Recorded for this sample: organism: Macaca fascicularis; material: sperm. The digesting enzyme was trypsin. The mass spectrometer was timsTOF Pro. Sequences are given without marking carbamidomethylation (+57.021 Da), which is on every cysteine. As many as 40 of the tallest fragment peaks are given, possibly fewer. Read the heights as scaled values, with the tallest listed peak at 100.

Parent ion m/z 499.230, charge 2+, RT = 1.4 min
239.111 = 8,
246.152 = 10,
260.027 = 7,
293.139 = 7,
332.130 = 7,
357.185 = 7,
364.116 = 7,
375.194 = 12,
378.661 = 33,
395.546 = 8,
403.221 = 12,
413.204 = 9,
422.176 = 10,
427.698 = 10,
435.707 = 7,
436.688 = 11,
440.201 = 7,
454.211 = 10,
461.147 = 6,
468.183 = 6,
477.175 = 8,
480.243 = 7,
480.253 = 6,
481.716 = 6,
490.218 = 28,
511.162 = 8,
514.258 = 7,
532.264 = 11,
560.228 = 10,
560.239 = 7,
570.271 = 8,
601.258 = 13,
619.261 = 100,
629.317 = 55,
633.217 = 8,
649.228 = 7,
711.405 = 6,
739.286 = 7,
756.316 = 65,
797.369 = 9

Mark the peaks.
246.152: y2 +AR; 375.194: y3 +E; 490.218: y4 +D; 619.261: y5 +E; 756.316: y6 +H; 378.661: y6^2; 357.185: y3-18; 739.286: y6-17

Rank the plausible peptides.
GALHEDEAR
Probability: 99%

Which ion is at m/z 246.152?
The peak at m/z 246.152 is the ion y2, which here means the last 2 residues (AR), charge 1+.